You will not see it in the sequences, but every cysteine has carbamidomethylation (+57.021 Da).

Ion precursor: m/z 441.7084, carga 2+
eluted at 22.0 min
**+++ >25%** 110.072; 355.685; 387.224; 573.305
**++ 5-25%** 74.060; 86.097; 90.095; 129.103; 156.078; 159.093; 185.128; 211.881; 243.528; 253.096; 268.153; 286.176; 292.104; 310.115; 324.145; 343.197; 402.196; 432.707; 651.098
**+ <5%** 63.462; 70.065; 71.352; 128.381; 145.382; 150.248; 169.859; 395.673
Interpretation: GDHWTTR(+10.01), probability 0.99
Elemental formula: C31[13C]6H53N9[15N]4O12; Theoretical neutral mass: 881.4019 Da; Error: +0.4 ppm; Protein: Eukaryotic translation initiation factor 3 subunit G (EIF3G, O75821); Location: 162-168; Protein's organism: Homo sapiens; Neutral mass: 881.402 Da
Peak annotations: 110.072 (immonium H); 573.305 (y(4)); 355.685 (y(5)^2); 387.224 (y(3)); 292.104 (b(3)-18); 185.128 (y(1)); 310.115 (b(3)); 286.176 (y(2)); 159.093 (immonium W); 324.145 (HW internal); 253.096 (DH internal); 74.060 (immonium T); 432.707 (precursor-18^2)

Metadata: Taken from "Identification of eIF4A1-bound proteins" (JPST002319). Sample origin: Homo sapiens. Conditions of this sample: strain: HEK293; material: cells; extract: streptavidin pulldown; silac mix: light naive cells vs heavy SBP-tagged eIF4A1-expressing cells. Cleavage enzyme: trypsin. Spectra from Q Exactive.